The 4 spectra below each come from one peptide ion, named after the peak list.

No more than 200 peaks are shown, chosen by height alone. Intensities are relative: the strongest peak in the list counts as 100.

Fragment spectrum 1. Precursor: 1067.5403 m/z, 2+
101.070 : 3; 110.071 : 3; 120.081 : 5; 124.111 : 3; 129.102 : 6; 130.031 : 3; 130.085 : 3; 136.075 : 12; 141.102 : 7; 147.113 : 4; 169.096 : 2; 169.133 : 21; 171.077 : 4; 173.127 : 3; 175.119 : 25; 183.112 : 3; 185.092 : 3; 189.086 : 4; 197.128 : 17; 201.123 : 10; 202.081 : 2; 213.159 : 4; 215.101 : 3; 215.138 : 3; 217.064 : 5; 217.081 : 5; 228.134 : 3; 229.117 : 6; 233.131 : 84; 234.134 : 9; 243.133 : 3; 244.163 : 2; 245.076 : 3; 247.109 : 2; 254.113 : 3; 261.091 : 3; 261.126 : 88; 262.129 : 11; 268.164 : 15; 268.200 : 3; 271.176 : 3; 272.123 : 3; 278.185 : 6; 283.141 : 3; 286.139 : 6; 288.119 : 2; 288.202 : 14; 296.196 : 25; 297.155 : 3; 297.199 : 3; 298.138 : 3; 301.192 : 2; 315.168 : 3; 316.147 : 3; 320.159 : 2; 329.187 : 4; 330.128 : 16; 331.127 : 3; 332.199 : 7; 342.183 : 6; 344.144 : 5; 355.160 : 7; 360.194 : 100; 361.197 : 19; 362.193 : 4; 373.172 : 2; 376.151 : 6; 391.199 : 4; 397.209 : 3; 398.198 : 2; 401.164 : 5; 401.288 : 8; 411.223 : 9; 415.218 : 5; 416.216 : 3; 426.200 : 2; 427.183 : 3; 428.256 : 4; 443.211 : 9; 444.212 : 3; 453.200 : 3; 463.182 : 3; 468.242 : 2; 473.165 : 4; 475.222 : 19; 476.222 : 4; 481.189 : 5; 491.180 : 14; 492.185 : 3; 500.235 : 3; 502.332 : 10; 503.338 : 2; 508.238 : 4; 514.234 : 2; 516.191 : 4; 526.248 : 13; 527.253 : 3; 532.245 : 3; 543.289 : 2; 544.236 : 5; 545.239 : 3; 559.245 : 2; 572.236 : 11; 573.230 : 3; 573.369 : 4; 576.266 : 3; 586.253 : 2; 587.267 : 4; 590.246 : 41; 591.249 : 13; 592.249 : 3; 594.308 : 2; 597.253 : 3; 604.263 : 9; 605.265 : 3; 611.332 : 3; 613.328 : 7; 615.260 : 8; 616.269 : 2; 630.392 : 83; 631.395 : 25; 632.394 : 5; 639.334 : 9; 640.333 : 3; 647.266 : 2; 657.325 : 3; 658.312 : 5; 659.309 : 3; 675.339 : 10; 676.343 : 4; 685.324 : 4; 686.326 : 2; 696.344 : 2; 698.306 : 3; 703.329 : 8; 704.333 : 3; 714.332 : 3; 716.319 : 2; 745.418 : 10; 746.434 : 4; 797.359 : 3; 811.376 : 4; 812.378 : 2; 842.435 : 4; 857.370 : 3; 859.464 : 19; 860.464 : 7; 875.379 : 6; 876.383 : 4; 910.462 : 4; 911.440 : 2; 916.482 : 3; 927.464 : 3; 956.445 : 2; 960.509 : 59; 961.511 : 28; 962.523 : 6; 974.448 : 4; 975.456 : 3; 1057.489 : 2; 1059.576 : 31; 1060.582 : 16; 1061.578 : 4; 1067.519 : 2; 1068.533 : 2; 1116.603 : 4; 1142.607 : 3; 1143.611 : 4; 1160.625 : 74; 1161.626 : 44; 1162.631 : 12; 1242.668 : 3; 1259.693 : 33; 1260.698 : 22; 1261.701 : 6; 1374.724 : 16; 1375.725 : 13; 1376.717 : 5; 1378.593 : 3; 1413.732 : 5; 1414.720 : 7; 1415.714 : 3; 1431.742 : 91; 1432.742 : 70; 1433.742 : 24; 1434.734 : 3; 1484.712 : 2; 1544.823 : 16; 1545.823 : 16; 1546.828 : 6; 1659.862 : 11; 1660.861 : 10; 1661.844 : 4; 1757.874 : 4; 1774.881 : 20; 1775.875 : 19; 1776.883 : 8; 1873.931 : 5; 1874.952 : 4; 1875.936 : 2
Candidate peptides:
1. M[Oxidation]LVDDIGDVTVTNDGATILR [0.99]
Taxon: Drosophila melanogaster
Explained peaks: 175.119 y1+, 288.202 y2+, 401.288 y3+, 502.332 y4+, 573.369 y5+, 630.392 y6+, 745.418 y7+, 859.464 y8+, 960.509 y9+, 1059.576 y10+, 1160.625 y11+, 1259.693 y12+, 1374.724 y13+, 1431.742 y14+, 1544.823 y15+, 1659.862 y16+, 1774.881 y17+, 1873.931 y18+, 261.126 b2+, 360.194 b3+, 475.222 b4+, 590.246 b5+, 703.329 b6+, 875.379 b8+, 974.448 b9+, 271.176 y2-NH3+, 842.435 y8-NH3+, 1142.607 y11-H2O+, 1242.668 y12-NH3+, 1413.732 y14-H2O+, 1414.720 y14-NH3+, 197.128 b2-CH4SO+, 296.196 b3-CH4SO+, 342.183 b3-H2O+, 411.223 b4-CH4SO+, 526.248 b5-CH4SO+, 572.236 b5-H2O+, 639.334 b6-CH4SO+, 685.324 b6-H2O+, 811.376 b8-CH4SO+, 857.370 b8-H2O+, 956.445 b9-H2O+, 1057.489 b10-H2O+, 233.131 a2+, 332.199 a3+, 675.339 a6+, 173.127 int(VT-CO), 183.112 int(VT-H2O), 201.123 int(VT), 213.159 int(LV), 215.101 int(VD), 215.138 int(TI), 229.117 int(DI), 272.123 int(GDV), 286.139 int(DIG), 297.155 int(VTN-H2O), 298.138 int(DVT-H2O), 315.168 int(VTN), 316.147 int(DVT), 330.128 int(VDD), 331.127 int(TND), 344.144 int(DDI), 373.172 int(GDVT), 401.164 int(DDIG), 415.218 int(DVTV), 416.216 int(TVTN), 443.211 int(LVDD), 234.134 a2+ isotope, 262.129 b2+ isotope, 297.199 b3-CH4SO+ isotope, 361.197 b3+ isotope, 444.212 int(LVDD) isotope, 476.222 b4+ isotope, 503.338 y4+ isotope, 527.253 b5-CH4SO+ isotope, 591.249 b5+ isotope, 592.249 b5+ 2nd isotope, 631.395 y6+ isotope, 632.394 y6+ 2nd isotope, 640.333 b6-CH4SO+ isotope, 676.343 a6+ isotope, 686.326 b6-H2O+ isotope, 704.333 b6+ isotope, 812.378 b8-CH4SO+ isotope, 860.464 y8+ isotope, 876.383 b8+ isotope, 961.511 y9+ isotope, 962.523 y9+ 2nd isotope, 975.456 b9+ isotope, 1060.582 y10+ isotope, 1061.578 y10+ 2nd isotope, 1143.611 y11-H2O+ isotope, 1161.626 y11+ isotope, 1162.631 y11+ 2nd isotope, 1260.698 y12+ isotope, 1261.701 y12+ 2nd isotope, 1375.725 y13+ isotope, 1376.717 y13+ 2nd isotope, 1415.714 y14-NH3+ isotope, 1432.742 y14+ isotope, 1433.742 y14+ 2nd isotope, 1434.734 y14+ 3rd isotope, 1545.823 y15+ isotope, 1546.828 y15+ 2nd isotope, 1660.861 y16+ isotope, 1775.875 y17+ isotope, 1776.883 y17+ 2nd isotope

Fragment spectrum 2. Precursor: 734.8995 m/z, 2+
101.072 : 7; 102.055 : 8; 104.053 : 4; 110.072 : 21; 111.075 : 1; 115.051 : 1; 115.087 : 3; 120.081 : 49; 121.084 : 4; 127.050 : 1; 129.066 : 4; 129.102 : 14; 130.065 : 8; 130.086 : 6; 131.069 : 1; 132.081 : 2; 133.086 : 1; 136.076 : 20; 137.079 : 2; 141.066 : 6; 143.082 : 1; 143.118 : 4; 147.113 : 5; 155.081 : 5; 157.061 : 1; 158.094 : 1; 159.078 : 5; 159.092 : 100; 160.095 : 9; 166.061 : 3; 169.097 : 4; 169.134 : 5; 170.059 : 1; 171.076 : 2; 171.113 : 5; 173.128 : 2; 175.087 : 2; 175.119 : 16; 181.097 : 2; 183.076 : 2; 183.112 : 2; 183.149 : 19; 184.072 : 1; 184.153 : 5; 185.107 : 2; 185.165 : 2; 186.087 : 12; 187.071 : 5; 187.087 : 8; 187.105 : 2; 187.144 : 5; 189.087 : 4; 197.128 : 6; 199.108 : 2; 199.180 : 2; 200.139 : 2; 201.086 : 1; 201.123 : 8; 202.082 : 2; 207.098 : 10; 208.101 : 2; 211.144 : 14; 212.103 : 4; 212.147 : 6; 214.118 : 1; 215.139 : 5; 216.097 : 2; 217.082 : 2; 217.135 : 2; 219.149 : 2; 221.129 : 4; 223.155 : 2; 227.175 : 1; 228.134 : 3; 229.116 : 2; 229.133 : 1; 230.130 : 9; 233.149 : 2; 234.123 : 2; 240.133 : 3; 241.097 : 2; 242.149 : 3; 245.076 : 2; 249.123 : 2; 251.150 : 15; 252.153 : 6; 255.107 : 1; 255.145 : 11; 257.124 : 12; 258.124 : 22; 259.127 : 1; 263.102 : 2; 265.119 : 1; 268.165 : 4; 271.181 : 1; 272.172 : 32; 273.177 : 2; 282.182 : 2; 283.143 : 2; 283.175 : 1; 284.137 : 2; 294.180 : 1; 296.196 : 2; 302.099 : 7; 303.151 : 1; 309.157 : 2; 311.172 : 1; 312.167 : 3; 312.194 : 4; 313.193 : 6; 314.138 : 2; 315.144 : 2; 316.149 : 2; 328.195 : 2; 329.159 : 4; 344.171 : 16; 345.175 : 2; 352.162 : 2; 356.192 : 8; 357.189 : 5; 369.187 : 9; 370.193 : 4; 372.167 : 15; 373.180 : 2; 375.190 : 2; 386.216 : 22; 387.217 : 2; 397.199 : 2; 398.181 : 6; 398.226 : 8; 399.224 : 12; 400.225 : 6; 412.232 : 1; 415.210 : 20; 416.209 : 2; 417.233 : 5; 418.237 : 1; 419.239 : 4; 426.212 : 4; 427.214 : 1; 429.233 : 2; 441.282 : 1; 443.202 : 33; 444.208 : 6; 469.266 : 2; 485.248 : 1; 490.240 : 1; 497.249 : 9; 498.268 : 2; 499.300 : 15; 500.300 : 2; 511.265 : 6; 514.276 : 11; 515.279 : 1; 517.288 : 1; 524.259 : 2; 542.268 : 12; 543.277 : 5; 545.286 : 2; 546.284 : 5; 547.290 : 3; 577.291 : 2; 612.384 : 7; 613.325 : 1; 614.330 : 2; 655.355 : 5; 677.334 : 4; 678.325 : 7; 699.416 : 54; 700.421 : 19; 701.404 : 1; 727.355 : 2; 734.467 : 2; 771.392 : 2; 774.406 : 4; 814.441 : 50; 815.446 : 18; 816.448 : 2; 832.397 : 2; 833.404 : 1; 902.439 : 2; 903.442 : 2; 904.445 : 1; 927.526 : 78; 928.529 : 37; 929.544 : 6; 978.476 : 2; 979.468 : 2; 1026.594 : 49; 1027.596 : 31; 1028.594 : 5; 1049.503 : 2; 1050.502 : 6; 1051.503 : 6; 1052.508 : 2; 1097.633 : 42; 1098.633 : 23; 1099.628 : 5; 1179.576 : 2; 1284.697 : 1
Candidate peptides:
1. GGAWAVLDSLINPR [0.99]
Taxon: Drosophila melanogaster
Explained peaks: 175.119 y1+, 272.172 y2+, 386.216 y3+, 499.300 y4+, 612.384 y5+, 699.416 y6+, 814.441 y7+, 927.526 y8+, 1026.594 y9+, 1097.633 y10+, 115.051 b2+, 186.087 b3+, 372.167 b4+, 443.202 b5+, 542.268 b6+, 655.355 b7+, 255.145 y2-NH3+, 369.187 y3-NH3+, 524.259 b6-H2O+, 158.094 a3+, 344.171 a4+, 415.210 a5+, 514.276 a6+, 101.072 int(GA-CO), 129.066 int(GA), 143.118 int(AV-CO), 171.113 int(AV), 173.128 int(SL-CO), 183.112 int(SL-H2O), 199.180 int(LI-CO), 200.139 int(IN-CO), 201.123 int(SL), 212.103 int(NP), 227.175 int(LI), 228.134 int(IN), 229.116 int(LD), 230.130 int(AW-CO), 258.124 int(AW), 315.144 int(GAW), 316.149 int(LDS), 329.159 int(AWA), 357.189 int(WAV), 399.224 int(AVLD), 429.233 int(LDSL), 159.092 imm(W), 160.095 imm(W) isotope, 259.127 int(AW) isotope, 273.177 y2+ isotope, 345.175 a4+ isotope, 370.193 y3-NH3+ isotope, 387.217 y3+ isotope, 400.225 int(AVLD) isotope, 416.209 a5+ isotope, 444.208 b5+ isotope, 500.300 y4+ isotope, 515.279 a6+ isotope, 700.421 y6+ isotope, 815.446 y7+ isotope, 816.448 y7+ 2nd isotope, 928.529 y8+ isotope, 1027.596 y9+ isotope, 1028.594 y9+ 2nd isotope, 1098.633 y10+ isotope, 1099.628 y10+ 2nd isotope

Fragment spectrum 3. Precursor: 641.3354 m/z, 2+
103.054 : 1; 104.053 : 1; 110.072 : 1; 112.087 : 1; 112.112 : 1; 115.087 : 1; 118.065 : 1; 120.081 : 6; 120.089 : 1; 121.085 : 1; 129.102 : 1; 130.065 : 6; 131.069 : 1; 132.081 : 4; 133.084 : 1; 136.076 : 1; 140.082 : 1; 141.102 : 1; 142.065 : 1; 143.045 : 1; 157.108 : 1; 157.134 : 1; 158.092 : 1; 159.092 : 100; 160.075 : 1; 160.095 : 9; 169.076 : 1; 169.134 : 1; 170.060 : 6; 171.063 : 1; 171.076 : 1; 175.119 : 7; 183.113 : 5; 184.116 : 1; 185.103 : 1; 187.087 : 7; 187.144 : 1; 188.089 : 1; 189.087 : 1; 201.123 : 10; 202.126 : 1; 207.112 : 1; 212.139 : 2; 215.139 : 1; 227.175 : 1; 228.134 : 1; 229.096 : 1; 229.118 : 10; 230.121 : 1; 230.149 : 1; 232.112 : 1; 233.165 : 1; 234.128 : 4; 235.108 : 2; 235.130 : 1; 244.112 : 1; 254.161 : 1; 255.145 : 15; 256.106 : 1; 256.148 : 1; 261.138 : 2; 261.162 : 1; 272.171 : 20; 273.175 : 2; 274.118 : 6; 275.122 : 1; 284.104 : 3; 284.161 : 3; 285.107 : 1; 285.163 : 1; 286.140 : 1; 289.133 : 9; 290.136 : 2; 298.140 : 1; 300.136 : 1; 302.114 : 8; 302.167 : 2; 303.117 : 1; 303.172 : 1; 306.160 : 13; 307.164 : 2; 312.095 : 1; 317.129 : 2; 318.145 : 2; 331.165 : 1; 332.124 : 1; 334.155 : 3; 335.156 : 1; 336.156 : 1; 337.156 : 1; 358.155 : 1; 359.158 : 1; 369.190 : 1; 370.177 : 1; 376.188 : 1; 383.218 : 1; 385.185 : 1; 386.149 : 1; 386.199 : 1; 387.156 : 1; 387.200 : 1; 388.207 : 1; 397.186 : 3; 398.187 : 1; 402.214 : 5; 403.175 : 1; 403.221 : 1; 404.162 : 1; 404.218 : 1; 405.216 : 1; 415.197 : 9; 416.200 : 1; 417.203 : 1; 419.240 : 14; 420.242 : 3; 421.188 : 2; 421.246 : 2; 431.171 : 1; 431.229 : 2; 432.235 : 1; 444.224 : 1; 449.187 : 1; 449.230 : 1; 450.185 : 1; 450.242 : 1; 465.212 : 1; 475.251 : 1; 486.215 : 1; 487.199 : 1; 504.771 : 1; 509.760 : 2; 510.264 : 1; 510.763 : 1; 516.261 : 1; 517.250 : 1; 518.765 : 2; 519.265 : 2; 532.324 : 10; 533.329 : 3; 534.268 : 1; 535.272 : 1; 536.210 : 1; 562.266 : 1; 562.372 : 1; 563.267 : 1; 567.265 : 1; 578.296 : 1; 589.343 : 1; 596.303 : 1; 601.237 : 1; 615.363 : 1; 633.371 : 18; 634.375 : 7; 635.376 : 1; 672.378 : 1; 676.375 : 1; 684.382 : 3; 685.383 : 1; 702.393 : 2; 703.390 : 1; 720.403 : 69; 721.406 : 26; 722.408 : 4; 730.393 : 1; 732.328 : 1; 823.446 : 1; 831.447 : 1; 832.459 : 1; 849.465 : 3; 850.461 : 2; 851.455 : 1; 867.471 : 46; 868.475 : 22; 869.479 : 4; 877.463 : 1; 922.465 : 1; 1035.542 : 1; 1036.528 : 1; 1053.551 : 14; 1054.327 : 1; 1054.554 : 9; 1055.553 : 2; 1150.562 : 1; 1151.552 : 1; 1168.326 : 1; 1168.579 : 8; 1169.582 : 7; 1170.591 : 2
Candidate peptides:
1. LDWFSTLFPR [0.99]
Explained peaks: 175.119 y1+, 272.171 y2+, 419.240 y3+, 532.324 y4+, 633.371 y5+, 720.403 y6+, 867.471 y7+, 1053.551 y8+, 1168.579 y9+, 229.118 b2+, 415.197 b3+, 562.266 b4+, 157.108 y1-H2O+, 158.092 y1-NH3+, 254.161 y2-H2O+, 255.145 y2-NH3+, 402.214 y3-NH3+, 615.363 y5-H2O+, 702.393 y6-H2O+, 849.465 y7-H2O+, 1035.542 y8-H2O+, 1036.528 y8-NH3+, 518.765 y8-NH3++, 1150.562 y9-H2O+, 1151.552 y9-NH3+, 397.186 b3-H2O+, 732.328 b6-H2O+, 201.123 a2+, 387.200 a3+, 534.268 a4+, 171.076 int(ST-H2O), 187.144 int(TL-CO), 189.087 int(ST), 207.112 int(FS-CO), 215.139 int(TL), 233.165 int(LF-CO), 235.108 int(FS), 261.162 int(LF), 274.118 int(DW-CO), 302.114 int(DW), 306.160 int(WF-CO), 318.145 int(FST-H2O), 334.155 int(WF), 336.156 int(FST), 403.175 int(WFS-H2O), 421.188 int(WFS), 536.210 int(DWFS), 112.087 imm(R-NH3), 120.081 imm(F), 159.092 imm(W), 121.085 imm(F) isotope, 160.095 imm(W) isotope, 202.126 a2+ isotope, 230.121 b2+ isotope, 256.148 y2-NH3+ isotope, 273.175 y2+ isotope, 275.122 int(DW-CO) isotope, 303.117 int(DW) isotope, 307.164 int(WF-CO) isotope, 335.156 int(WF) isotope, 337.156 int(FST) isotope, 398.187 b3-H2O+ isotope, 403.221 y3-NH3+ isotope, 416.200 b3+ isotope, 417.203 b3+ 2nd isotope, 420.242 y3+ isotope, 421.246 y3+ 2nd isotope, 519.265 y8-NH3++ isotope, 533.329 y4+ isotope, 535.272 a4+ isotope, 563.267 b4+ isotope, 634.375 y5+ isotope, 635.376 y5+ 2nd isotope, 703.390 y6-H2O+ isotope, 721.406 y6+ isotope, 722.408 y6+ 2nd isotope, 850.461 y7-H2O+ isotope, 868.475 y7+ isotope, 869.479 y7+ 2nd isotope, 1054.554 y8+ isotope, 1055.553 y8+ 2nd isotope, 1169.582 y9+ isotope, 1170.591 y9+ 2nd isotope

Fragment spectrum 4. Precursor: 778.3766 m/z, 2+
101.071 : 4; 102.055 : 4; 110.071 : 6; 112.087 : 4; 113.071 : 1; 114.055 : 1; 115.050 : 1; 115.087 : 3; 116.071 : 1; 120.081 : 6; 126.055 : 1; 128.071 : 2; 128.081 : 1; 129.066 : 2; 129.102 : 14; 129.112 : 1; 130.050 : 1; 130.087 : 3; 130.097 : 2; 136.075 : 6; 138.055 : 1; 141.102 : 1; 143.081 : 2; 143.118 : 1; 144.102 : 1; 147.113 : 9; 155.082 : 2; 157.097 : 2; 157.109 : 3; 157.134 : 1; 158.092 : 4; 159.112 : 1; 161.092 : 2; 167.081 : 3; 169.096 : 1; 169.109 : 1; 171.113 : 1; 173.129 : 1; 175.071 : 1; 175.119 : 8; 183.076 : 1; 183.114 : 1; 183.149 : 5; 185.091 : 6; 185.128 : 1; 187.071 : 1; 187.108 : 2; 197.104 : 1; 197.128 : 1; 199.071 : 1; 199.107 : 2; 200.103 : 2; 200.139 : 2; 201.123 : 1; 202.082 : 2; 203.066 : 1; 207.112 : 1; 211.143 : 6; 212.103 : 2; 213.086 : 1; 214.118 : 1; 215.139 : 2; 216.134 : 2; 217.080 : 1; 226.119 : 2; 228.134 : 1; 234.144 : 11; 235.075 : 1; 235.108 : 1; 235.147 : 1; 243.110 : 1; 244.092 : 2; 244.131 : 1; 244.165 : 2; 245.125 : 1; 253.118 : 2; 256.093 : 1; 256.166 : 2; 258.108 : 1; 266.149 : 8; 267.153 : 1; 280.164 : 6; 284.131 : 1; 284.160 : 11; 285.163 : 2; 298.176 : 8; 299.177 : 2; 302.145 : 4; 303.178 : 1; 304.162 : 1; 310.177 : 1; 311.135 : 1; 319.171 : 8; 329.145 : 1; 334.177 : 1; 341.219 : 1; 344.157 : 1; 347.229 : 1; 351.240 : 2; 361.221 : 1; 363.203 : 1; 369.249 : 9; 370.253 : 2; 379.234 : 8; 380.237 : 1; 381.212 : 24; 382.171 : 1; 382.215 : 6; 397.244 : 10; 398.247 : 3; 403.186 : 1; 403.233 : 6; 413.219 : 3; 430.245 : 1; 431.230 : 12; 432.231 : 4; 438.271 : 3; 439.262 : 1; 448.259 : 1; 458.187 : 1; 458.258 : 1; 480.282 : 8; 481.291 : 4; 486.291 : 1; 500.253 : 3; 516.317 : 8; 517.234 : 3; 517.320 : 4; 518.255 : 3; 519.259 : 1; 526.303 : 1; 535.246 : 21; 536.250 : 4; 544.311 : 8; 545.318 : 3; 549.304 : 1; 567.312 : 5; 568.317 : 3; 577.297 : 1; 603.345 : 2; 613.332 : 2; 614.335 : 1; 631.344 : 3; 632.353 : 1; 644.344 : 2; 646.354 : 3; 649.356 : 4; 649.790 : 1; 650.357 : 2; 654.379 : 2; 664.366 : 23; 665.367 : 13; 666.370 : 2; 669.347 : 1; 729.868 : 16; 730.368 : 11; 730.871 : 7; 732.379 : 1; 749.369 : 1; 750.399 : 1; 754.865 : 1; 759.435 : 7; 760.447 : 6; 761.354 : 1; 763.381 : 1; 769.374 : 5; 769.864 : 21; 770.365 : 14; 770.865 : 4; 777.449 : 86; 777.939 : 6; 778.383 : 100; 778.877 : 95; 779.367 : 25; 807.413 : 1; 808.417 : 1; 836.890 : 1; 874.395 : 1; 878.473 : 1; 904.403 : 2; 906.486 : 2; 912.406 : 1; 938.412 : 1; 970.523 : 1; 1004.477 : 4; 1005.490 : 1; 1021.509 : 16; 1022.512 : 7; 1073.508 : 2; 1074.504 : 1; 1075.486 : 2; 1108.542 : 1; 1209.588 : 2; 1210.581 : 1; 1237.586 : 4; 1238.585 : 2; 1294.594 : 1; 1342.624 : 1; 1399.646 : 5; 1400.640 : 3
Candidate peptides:
1. RGPGLYYVDSEGSR [0.99]
Taxon: Drosophila melanogaster
Explained peaks: 175.119 y1+, 319.171 y3+, 535.246 y5+, 912.406 y8+, 1342.624 y12+, 1399.646 y13+, 644.344 b6+, 807.413 b7+, 906.486 b8+, 1021.509 b9+, 1108.542 b10+, 1237.586 b11+, 1294.594 b12+, 157.109 y1-H2O+, 158.092 y1-NH3+, 245.125 y2-NH3+, 302.145 y3-NH3+, 517.234 y5-H2O+, 197.104 b2-NH3+, 1004.477 b9-NH3+, 129.112 a1+, 1209.588 a11+, 769.374 p-H2O++, 769.864 p-NH3++, 212.103 int(GPG), 334.177 int(GLY), 431.230 int(PGLY), 102.055 imm(E), 112.087 imm(R-NH3), 136.075 imm(Y), 432.231 int(PGLY) isotope, 536.250 y5+ isotope, 770.365 p-NH3++ isotope, 770.865 p-NH3++ 2nd isotope, 808.417 b7+ isotope, 1022.512 b9+ isotope, 1210.581 a11+ isotope, 1238.585 b11+ isotope, 1400.640 y13+ isotope

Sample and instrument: Species sampled: Drosophila melanogaster. Proteins were proteolysed with trypsin. Run on Q Exactive, fragmented with HCD.